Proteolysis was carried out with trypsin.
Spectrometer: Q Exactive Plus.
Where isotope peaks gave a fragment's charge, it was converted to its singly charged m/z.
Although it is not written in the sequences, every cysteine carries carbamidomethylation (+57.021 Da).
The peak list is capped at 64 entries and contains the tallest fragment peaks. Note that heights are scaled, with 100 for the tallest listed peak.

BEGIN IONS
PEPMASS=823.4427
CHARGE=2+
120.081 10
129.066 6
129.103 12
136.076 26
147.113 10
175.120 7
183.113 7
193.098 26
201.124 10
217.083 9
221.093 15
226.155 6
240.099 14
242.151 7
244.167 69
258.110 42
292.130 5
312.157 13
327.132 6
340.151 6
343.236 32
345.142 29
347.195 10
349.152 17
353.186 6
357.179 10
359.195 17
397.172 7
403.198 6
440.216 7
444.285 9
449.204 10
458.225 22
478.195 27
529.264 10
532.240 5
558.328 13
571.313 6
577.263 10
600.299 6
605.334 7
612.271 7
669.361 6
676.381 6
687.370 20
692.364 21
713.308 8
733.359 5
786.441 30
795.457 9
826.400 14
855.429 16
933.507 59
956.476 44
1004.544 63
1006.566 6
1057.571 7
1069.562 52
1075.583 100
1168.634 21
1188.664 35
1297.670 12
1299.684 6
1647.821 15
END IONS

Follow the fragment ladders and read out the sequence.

A precursor at m/z 823.4427 with charge 2+ means a neutral mass of 1644.871 Da.

y series, read from the C-terminus, beginning at water plus a proton (19.018):
y1 147.113: +128.095 = K
y3 343.236: +196.123 = a mass that would fit P + V
y4 444.285: +101.049 = T
y5 558.328: +114.043 = N
y6 687.370: +129.042 = E
y7 786.441: +99.071 = V
y8 933.507: +147.066 = F
y9 1004.544: +71.037 = A
y10 1075.583: +71.039 = A
y11 1188.664: +113.081 = L/I
Delta mass, final y ion to intact peptide (MH+): 457.21 = an unassigned stretch

The b ions, taken from the N-terminus, build up from a proton (1.007):
b2 201.124: +200.117 = a mass that would fit L/I + S, or T + V
b4 458.225: +257.101 = a mass that would fit A + W, or C(+57.02) + P, or E + Q
b5 571.313: +113.088 = L/I

These steps get as far as {200.117}{257.101}LAAFVENT{196.123}K, leaving the gaps open. L is written for L/I.

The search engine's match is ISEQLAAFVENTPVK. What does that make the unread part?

200.117: IS, 200.116 by calculation
257.101: EQ, 257.101 by calculation
196.123: PV, 196.121 by calculation
Whole peptide: calculated 1644.872 Da, measured 1644.871.

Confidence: 85%
Other possibilities: ISEQLAAFVENTVPK 10%
Matched peaks for the leading candidate: 1075.583 = y10, 1004.544 = y9, 933.507 = y8, 258.110 = int(EQ), 1188.664 = y11, 343.236 = y3, 786.441 = y7, 345.142 = int(SEQ), 458.225 = b4, 687.370 = y6, 240.099 = int(EQ-H2O), 312.157 = b3-H2O, 558.328 = y5, 129.103 = y1-H2O, 147.113 = y1, 120.081 = Imm-F, 201.124 = b2, 444.285 = y4, 217.083 = int(SE), 1057.571 = y10-H2O, 242.151 = int(QL), 183.113 = b2-H2O, 440.216 = b4-H2O, 327.132 = int(SEQ-H2O), 571.313 = b5, 669.361 = y6-H2O